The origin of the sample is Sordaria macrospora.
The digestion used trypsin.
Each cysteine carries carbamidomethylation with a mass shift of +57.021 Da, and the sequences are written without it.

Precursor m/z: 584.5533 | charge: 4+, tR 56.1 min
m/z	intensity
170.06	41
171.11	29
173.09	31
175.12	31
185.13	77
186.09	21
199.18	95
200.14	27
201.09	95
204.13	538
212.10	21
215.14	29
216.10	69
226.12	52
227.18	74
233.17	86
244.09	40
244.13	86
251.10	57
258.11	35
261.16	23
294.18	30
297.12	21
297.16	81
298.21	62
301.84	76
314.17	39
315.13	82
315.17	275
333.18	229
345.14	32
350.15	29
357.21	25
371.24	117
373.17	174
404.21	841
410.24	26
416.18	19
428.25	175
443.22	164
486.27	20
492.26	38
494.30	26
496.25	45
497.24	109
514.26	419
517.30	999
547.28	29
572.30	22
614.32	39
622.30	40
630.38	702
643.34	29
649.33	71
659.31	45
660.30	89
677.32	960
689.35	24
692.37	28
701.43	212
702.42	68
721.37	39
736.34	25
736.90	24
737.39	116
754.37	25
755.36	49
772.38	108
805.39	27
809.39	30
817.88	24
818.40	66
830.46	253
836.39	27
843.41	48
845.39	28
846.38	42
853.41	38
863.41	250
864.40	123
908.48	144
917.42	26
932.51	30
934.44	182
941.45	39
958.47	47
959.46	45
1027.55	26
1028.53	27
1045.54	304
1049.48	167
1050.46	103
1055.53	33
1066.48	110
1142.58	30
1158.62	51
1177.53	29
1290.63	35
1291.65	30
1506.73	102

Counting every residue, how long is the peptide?
21 residues.

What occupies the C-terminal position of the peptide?
Lysine, K.

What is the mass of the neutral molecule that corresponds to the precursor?
Take the m/z, subtract 1.00728, multiply what remains by 4, and you get 2334.184 Da.

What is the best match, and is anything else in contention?
KANEAYWADKISQEALLAEGK
Certainty: very high

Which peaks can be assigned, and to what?
| m/z | ion |
|---|---|
| 204.13 | y2 |
| 333.18 | y3 |
| 404.21 | y4 |
| 517.30 | y5 |
| 630.38 | y6 |
| 701.43 | y7 |
| 830.46 | y8 |
| 1045.54 | y10 |
| 1158.62 | y11 |
| 736.90 | y14^2 |
| 200.14 | b2 |
| 443.22 | b4 |
| 514.26 | b5 |
| 677.32 | b6 |
| 863.41 | b7 |
| 934.44 | b8 |
| 1049.48 | b9 |
| 1290.63 | b11 |
| 689.35 | b12^2 |
| 853.41 | b15^2 |
| 315.17 | y3-H2O |
| 1027.55 | y10-H2O |
| 1028.53 | y10-NH3 |
| 692.37 | y13-H2O^2 |
| 297.16 | b3-NH3 |
| 496.25 | b5-H2O |
| 497.24 | b5-NH3 |
| 659.31 | b6-H2O |
| 660.30 | b6-NH3 |
| 845.39 | b7-H2O |
| 846.38 | b7-NH3 |
| 917.42 | b8-NH3 |
| 809.39 | b14-NH3^2 |
| 486.27 | a5 |
| 649.33 | a6 |
| 173.09 | internal-EA-CO |
| 185.13 | internal-AL |
| 186.09 | internal-AN |
| 199.18 | internal-LL-CO |
| 201.09 | internal-EA |
| 216.10 | internal-SQ |
| 227.18 | internal-LL |
| 244.09 | internal-NE |
| 244.13 | internal-DK |
| 258.11 | internal-QE |
| 297.12 | internal-ANE-H2O |
| 298.21 | internal-ALL |
| 315.13 | internal-ANE |
| 345.14 | internal-SQE |
| 350.15 | internal-YW |
| 357.21 | internal-DKI |
| 416.18 | internal-SQEA |
| 428.25 | internal-ADKI |

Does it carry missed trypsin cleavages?
2 skipped, after K1 and K10.

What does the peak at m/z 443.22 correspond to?
m/z 443.22 corresponds to b4, i.e. the first 4 residues (KANE), charge 1+.

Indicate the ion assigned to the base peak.
What appears at m/z 517.30 is y5, namely the last 5 residues (LAEGK), charge 1+.

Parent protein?
5-methyltetrahydropteroyltriglutamate--homocysteine S-methyltransferase (SMACR_05345, A0A8S8ZWH3), residues 20 to 40.